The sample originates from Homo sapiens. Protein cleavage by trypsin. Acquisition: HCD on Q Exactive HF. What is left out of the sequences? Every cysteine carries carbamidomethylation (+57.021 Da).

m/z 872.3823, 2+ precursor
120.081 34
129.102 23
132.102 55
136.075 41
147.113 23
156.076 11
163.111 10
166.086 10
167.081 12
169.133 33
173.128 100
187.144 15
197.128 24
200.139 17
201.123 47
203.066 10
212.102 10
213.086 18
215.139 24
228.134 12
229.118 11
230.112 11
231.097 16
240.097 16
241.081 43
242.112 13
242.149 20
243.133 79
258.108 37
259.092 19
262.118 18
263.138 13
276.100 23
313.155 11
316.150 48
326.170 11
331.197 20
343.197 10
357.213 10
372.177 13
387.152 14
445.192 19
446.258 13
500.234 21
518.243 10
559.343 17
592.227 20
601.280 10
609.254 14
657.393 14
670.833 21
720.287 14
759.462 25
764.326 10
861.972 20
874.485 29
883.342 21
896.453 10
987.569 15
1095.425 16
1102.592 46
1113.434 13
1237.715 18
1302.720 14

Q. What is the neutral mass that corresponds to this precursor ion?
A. The neutral mass is 1742.750 Da, from (m/z − 1.00728) × 2.

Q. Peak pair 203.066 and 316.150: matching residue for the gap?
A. The difference is 113.084, which corresponds to leucine or isoleucine (L/I), residue mass 113.084.

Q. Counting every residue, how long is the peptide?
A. Residue count: 14.

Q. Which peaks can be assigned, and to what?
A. y1 (132.102), y4 (518.243), b2 (203.066), b3 (316.150), b4 (445.192), b5 (592.227), b6 (720.287), b7 (883.342), b9 (1113.434), y2-H2O (243.133), y3-H2O (372.177), y4-H2O (500.234), b9-H2O (1095.425), int(TLQ) (343.197), int(QEE) (387.152), imm. Y (136.075)

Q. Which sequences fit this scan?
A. SDLEM[Oxidation]QYETLQEEL, probability 99%

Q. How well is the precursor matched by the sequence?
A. Computed m/z 872.3851, giving -3.2 ppm error.